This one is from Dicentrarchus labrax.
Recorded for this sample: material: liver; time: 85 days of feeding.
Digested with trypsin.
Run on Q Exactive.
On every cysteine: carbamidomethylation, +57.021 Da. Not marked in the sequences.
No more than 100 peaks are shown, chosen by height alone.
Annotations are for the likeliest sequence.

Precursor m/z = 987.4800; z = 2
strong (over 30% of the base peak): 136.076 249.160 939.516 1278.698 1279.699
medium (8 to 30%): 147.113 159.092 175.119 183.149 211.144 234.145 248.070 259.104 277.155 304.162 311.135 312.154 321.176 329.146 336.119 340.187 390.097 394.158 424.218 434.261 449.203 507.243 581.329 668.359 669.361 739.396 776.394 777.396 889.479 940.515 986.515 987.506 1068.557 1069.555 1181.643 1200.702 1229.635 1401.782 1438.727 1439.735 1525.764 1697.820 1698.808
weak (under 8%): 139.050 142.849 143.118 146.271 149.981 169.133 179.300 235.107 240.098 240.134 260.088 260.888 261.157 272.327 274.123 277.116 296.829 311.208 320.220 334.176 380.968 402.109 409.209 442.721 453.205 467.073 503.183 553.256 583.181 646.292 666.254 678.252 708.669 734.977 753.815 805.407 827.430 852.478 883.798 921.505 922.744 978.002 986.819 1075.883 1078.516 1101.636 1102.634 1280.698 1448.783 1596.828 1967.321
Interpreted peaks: 147.113 = y1; 234.145 = y2; 321.176 = y3; 434.261 = y4; 581.329 = y5; 668.359 = y6; 739.396 = y7; 852.478 = y8; 939.516 = y9; 1068.557 = y10; 1181.643 = y11; 1278.698 = y12; 1438.727 = y13; 1525.764 = y14; 1697.820 = y16; 277.155 = b2; 334.176 = b3; 449.203 = b4; 921.505 = y9-H2O; 678.252 = b6-H2O; 249.160 = a2; 183.149 = internal PL-CO; 211.144 = internal PL; 235.107 = internal SF; 248.070 = internal SC; 260.088 = internal GDS; 336.119 = internal YGD; 340.187 = internal PLE; 136.076 = Imm-Y; 669.361 = y6 isotope; 940.515 = y9 isotope; 1069.555 = y10 isotope; 1279.699 = y12 isotope; 1280.698 = y12 2nd isotope; 1439.735 = y13 isotope
Candidates:
1. LYGDSCPLESLASFLSSK | 99%
Modifications: only the fixed ones | Calculated mass: 1972.9452 Da | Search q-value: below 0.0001 | Protein: alpha-mannosidase (man2c1, A0A8C4I753) | Precursor neutral mass: 1972.945 Da